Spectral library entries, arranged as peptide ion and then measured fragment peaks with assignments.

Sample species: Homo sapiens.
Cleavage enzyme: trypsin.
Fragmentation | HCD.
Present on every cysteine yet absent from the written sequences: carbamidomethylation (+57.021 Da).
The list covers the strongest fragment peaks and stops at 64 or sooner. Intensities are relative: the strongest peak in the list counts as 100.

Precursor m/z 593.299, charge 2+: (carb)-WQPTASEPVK
84.045:8.5 = E-H2O immonium
84.081:1.8 = K-NH3 immonium
86.097:22.9
91.058:2.6
101.071:33.6 = Q immonium
110.072:4.1
115.087:8.7
120.081:5.3
129.102:10.6 = y(1)-H2O
130.086:2.2 = y(1)-NH3
136.076:5.9
143.081:4.9
143.118:4.2
147.113:10.7 = y(1)
159.092:18.9 = W immonium
170.060:3.7
171.113:5.2
175.119:5.8
183.149:7.0
185.071:4.1
187.086:32.9
202.097:6.5 = a(1)
204.113:9.1
211.145:9.1
230.093:25.6 = b(1)
239.095:7.4
244.165:8.5
247.119:9.2
254.150:2.0
272.172:2.2
285.010:6.1
298.118:16.2
299.061:7.9
315.144:16.7
341.125:5.3 = b(2)-NH3
343.234:17.3 = y(3)
355.069:44.4
358.149:8.5 = b(2)
373.080:2.3
414.726:16.8 = y(8)^2
447.221:2.1
469.750:13.3 = y(9)-H2O^2
486.221:6.0 = internal PTASE
508.208:2.0
508.283:25.0
550.299:3.9
559.308:5.5 = y(5)
570.843:4.6
571.352:2.0
576.274:8.3
630.346:5.5 = y(6)
659.782:1.8
706.353:4.9
716.304:2.1
716.805:6.7
731.391:5.0 = y(7)
805.421:10.5
810.432:4.7 = y(8)-H2O
816.867:8.0
828.445:100.0 = y(8)
918.499:3.9
939.484:7.1 = y(9)-NH3
1015.549:5.2
1016.565:2.0
Posterior probability: 99%